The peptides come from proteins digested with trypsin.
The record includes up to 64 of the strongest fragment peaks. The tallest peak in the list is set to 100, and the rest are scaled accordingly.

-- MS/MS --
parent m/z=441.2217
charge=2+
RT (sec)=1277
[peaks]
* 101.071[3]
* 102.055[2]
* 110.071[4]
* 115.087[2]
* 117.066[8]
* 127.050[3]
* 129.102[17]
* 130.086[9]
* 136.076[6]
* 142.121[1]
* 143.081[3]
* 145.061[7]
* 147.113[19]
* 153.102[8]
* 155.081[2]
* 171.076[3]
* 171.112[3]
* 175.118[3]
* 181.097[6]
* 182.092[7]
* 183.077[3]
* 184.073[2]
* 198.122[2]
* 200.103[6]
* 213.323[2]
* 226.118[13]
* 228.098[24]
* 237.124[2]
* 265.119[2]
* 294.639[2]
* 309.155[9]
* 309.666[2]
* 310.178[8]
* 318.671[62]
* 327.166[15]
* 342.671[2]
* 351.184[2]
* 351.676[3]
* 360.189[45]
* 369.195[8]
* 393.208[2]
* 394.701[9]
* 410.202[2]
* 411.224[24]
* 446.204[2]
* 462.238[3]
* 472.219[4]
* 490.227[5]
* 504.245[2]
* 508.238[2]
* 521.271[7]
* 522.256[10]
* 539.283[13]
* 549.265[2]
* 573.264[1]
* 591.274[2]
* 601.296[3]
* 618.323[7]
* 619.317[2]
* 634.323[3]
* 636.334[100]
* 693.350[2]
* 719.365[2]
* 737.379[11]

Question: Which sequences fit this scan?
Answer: GSTPQTYK
How sure: confident, 99%

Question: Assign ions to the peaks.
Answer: 147.11 is y(1) +K, 310.18 is y(2) +Y, 411.22 is y(3) +T, 539.28 is y(4) +Q, 636.33 is y(5) +P, 318.67 is y(5)^2, 737.38 is y(6) +T, 369.20 is y(6)^2, 145.06 is b(2) +GS, 129.10 is y(1)-18, 130.09 is y(1)-17, 521.27 is y(4)-18, 522.26 is y(4)-17, 618.32 is y(5)-18, 309.67 is y(5)-18^2, 360.19 is y(6)-18^2, 127.05 is b(2)-18, 228.10 is b(3)-18, 117.07 is a(2), 198.12 is int(PQ-28), 226.12 is int(PQ), 237.12 is int(TY-28), 265.12 is int(TY), 309.16 is int(TPQ-18), 327.17 is int(TPQ), 490.23 is int(PQTY), 101.07 is imm(Q), 136.08 is imm(Y)

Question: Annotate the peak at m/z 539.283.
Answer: Ion: y(4). m/z: 539.283. Corresponds to the last 4 residues (QTYK), charge 1+.

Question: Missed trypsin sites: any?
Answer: None were missed.

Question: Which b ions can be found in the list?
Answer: b2.

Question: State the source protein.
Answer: Immunoglobulin heavy constant mu (Ighm, P01872), residues 171 to 178.